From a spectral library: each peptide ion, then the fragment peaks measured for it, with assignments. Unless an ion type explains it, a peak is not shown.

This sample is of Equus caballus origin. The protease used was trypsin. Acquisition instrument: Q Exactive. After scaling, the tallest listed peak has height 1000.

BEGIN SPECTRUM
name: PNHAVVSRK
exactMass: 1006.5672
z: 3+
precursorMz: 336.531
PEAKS
110.072; 1000 imm(H)
209.103; 155 internal HA
252.109; 100 internal NH
349.162; 360 b3
390.247; 313 y3
420.199; 227 b4
489.315; 475 y4
588.383; 190 y5
END SPECTRUM
Confidence in the match: 0.99